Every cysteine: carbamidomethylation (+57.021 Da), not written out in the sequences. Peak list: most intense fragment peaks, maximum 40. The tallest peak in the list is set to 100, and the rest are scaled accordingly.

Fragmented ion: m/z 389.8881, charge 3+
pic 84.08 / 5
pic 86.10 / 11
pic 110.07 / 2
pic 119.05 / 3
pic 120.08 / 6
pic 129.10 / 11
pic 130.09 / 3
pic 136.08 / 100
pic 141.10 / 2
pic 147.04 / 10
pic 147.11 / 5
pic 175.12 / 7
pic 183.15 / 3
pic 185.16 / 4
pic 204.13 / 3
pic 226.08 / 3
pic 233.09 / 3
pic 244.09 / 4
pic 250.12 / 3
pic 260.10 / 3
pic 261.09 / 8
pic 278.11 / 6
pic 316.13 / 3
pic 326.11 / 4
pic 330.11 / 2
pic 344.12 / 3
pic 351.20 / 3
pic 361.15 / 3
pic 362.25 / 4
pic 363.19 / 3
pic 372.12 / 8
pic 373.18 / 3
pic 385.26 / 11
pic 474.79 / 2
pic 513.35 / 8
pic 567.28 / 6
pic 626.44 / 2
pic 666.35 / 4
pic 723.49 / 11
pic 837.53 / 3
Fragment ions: 175.12 = y1+ +R, 385.26 = y3+ +PL, 513.35 = y4+ +K, 626.44 = y5+ +I, 723.49 = y6+ +P, 362.25 = y6++, 837.53 = y7+ +N, 474.79 = y8-NH3++, 84.08 = immonium K-NH3, 86.10 = immonium L/I
Best hit: SN[+0.9840]QNPIKPLR
ID confidence: 0.80
Alternatives: SNQN[+0.9840]PIKPLR 0.10; SNQ[+0.9840]NPIKPLR 0.05
Same sequence; the site is what is uncertain.

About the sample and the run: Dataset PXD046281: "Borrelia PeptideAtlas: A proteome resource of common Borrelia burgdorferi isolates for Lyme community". Sample organism: Borreliella burgdorferi. Experimental condition: run type: fraction series; strain: B31-5A4; extract: total proteome, high pH reversed-phase fractionation; fraction: fraction 3.